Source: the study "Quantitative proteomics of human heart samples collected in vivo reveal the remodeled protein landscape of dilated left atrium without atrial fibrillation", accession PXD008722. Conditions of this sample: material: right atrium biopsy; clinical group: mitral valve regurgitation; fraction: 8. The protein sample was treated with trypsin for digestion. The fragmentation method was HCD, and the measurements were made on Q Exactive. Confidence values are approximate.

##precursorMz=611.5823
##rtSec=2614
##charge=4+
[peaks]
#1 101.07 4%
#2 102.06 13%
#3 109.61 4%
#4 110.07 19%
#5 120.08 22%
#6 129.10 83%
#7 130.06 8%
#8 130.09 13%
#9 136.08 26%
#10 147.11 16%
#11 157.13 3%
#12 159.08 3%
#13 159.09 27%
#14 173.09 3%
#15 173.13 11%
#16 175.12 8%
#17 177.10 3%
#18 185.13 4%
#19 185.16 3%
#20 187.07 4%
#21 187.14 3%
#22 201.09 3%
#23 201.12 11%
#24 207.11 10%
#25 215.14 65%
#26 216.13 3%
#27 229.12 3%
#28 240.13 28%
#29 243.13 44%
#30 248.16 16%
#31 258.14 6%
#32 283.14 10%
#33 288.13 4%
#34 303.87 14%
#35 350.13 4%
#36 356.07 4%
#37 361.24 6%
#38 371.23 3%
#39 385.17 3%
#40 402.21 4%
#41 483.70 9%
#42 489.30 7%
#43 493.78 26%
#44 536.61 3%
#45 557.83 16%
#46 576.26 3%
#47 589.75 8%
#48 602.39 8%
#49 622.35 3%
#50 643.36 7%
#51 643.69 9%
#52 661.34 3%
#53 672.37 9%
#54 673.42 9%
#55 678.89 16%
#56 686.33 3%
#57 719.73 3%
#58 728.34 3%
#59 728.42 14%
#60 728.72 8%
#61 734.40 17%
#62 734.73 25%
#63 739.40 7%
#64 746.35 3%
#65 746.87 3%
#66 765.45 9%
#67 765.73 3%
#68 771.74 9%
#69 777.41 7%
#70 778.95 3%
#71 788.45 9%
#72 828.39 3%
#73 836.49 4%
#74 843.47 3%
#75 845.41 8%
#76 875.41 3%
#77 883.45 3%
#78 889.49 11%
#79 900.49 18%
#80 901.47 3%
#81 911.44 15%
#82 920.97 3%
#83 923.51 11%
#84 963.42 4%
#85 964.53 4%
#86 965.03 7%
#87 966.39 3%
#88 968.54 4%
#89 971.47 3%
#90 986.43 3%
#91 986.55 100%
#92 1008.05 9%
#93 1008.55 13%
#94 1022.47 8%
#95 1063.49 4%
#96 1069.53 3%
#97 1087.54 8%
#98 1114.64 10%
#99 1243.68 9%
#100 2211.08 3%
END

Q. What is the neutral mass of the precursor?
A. 2442.300 Da = 4 × (m/z − 1.00728).

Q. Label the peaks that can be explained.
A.
y1+ 147.11
y2+ 248.16
y3+ 361.24
y4+ 489.30
y5+ 602.39
y6+ 673.42
y7+ 788.45
y8+ 889.49
y9+ 986.55
y9++ 493.78
y10+ 1114.64
y10++ 557.83
y11+ 1243.68
y11++ 622.35
y12++ 678.89
y13++ 728.42
y14++ 778.95
y15++ 843.47
y16++ 900.49
y17++ 964.53
y17+++ 643.36
y18++ 1008.05
y18+++ 672.37
y19+++ 734.40
y20+++ 777.41
b2+ 243.13
b9+ 1087.54
y1-H2O+ 129.10
y1-NH3+ 130.09
y9-H2O+ 968.54
b9-H2O+ 1069.53
a2+ 215.14
internal AL-CO 157.13
internal DA-CO 159.08
internal TV-CO 173.13
internal AL 185.13
internal DA 187.07
internal TV 201.12
internal SK 216.13
internal EK-H2O 240.13
internal EK 258.14
internal IEK 371.23
internal PTDA 385.17
internal WSK 402.21
immonium Q 101.07
immonium E 102.06
immonium W 159.09
y17+++ isotope 643.69
y19+++ isotope 734.73
y17++ isotope 965.03
y18++ isotope 1008.55

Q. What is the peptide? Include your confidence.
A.
#1 IEWSKNETVIEKPTDALQITK | 0.99

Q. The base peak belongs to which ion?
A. Assignment for m/z 986.55: y9+, i.e. the last 9 residues (PTDALQITK), charge 1+.

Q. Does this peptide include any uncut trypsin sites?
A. 1; cleavage was missed after K5.

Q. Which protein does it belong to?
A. Titin (TTN, Q8WZ42), residues 16357 to 16377.

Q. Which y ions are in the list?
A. y1, y2, y3, y4, y5, y6, y7, y8, y9, y10, y11, y12, y13, y14, y15, y16, y17, y18, y19 and y20.